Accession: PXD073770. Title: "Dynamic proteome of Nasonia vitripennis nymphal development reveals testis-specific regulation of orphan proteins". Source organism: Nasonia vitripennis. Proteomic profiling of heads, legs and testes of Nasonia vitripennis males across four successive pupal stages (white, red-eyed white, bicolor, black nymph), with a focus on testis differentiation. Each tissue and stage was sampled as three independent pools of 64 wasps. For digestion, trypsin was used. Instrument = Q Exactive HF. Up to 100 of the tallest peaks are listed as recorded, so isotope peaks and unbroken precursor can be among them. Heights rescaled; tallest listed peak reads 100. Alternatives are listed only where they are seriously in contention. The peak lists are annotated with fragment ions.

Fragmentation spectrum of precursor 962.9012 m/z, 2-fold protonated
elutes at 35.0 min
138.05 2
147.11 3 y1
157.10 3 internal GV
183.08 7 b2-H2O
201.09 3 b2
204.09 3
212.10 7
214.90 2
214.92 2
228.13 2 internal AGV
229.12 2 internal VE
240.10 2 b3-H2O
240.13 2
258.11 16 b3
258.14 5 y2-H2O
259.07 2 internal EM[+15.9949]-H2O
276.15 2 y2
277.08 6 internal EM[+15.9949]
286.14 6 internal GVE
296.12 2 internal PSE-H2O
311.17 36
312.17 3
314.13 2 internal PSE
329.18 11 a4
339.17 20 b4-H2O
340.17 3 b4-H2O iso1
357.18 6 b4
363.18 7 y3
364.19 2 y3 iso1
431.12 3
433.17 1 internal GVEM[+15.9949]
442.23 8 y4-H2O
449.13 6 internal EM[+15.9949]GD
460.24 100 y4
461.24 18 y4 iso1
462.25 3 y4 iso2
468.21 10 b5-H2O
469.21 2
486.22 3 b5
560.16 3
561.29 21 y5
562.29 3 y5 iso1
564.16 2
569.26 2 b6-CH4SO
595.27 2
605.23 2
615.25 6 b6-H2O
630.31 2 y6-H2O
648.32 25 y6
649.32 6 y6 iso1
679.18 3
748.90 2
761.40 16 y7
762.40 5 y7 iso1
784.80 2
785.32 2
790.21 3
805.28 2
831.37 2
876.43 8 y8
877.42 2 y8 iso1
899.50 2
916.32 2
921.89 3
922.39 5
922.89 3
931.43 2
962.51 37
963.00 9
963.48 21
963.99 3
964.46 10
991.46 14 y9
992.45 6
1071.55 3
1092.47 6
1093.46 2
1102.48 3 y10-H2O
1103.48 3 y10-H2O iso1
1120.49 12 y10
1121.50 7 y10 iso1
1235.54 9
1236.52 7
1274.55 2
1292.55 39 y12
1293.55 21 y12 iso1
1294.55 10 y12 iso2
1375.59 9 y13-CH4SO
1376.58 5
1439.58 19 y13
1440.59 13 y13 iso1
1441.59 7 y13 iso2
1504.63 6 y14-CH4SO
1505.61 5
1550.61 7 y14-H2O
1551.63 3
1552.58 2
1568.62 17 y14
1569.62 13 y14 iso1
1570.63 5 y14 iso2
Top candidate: EAGVEM[+15.9949]GDEDDLSTPSEK
Reliability: 99%
Mods: oxidation on M6
Theoretical neutral mass: 1923.7891 Da
Intensity explained: 71%
Cleavages seen: 15 of 17
Protein: Aspartate--tRNA ligase, cytoplasmic (100122479, A0A7M7G7E5)
Taxon: Nasonia vitripennis
Neutral mass: 1923.788 Da
Residues whose order the peaks leave open: E1-A2, G7-D8